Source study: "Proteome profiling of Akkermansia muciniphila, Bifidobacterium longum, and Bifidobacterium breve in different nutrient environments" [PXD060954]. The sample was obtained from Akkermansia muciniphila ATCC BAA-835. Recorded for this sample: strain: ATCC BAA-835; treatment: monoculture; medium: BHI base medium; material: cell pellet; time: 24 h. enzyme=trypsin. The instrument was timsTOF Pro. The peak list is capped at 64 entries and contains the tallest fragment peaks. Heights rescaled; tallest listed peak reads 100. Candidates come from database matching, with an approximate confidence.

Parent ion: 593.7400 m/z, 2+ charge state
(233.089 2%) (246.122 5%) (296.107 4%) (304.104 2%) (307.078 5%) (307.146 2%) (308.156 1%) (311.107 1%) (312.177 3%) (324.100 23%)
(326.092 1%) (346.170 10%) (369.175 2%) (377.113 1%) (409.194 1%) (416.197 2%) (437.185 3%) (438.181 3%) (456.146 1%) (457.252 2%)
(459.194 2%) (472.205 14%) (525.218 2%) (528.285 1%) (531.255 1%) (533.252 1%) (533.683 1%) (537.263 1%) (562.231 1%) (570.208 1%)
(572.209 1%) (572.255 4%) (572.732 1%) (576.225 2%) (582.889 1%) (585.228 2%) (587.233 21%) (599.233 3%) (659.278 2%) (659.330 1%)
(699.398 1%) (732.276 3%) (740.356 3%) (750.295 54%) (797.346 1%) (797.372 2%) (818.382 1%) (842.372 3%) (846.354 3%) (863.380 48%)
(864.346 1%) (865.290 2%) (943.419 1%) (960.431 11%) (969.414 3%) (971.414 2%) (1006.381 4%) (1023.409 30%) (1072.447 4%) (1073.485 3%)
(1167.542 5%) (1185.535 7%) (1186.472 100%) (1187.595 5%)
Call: YC(cam)LYDC(cam)HR
Match confidence: 0.99
Close rivals: none
Mods: carbamidomethylation on C2 and carbamidomethylation on C6; Theoretical neutral mass: 1185.4695 Da; Intensity explained: 71%; Cleavages seen: 6 of 7; Protein match: 4Fe-4S ferredoxin iron-sulfur binding domain protein (Amuc_0962, B2UQQ9); Species: Akkermansia muciniphila
Peak labels:
precursor	1186.472
y5	750.295
y6	863.380
y7	1023.409
b2	324.100
y4	587.233
y3	472.205
y7-NH3	1006.381
a2	296.107
b3	437.185
y6-NH3	846.354
y2	312.177
precursor-NH3^2	585.228
y4-NH3	570.208
a3	409.194